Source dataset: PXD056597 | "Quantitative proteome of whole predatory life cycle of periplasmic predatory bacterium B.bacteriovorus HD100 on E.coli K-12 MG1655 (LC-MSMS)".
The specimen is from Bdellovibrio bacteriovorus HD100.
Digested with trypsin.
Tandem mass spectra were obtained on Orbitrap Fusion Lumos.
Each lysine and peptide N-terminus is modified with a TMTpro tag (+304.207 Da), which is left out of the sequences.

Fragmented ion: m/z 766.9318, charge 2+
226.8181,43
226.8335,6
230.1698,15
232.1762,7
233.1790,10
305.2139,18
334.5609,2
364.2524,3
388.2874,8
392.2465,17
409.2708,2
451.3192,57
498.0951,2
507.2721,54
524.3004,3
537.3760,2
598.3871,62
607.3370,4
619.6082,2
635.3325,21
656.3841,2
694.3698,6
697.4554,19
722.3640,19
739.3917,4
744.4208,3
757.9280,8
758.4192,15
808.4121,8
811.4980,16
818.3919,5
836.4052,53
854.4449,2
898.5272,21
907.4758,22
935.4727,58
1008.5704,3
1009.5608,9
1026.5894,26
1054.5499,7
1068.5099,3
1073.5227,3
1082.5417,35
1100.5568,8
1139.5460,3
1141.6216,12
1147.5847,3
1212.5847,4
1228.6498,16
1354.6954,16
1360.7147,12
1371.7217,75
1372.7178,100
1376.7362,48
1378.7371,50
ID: SDQSNVFK
Certainty: very strong
Competing matches: none close
Molecular formula: C55[13C]14H111N13[15N]4O21; Mass error: -0.1 ppm; Bond coverage: 7 of 7; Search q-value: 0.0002; Source protein: Pilus assembly protein (B9G79_14540, A0A1Z3NB73); Taxon: Bdellovibrio bacteriovorus
Ions assigned:
* 451.3192 = y(1)
* 598.3871 = y(2)
* 697.4554 = y(3)
* 811.4980 = y(4)
* 898.5272 = y(5)
* 1026.5894 = y(6)
* 1141.6216 = y(7)
* 392.2465 = b(1)
* 507.2721 = b(2)
* 635.3325 = b(3)
* 722.3640 = b(4)
* 836.4052 = b(5)
* 935.4727 = b(6)
* 1082.5417 = b(7)
* 1008.5704 = y(6)-18
* 1009.5608 = y(6)-17
* 818.3919 = b(5)-18
* 364.2524 = a(1)
* 607.3370 = a(3)
* 694.3698 = a(4)
* 808.4121 = a(5)
* 907.4758 = a(6)
* 1054.5499 = a(7)
* 757.9280 = precursor-18^2+
* 758.4192 = precursor-17^2+
* 305.2139 = tag ion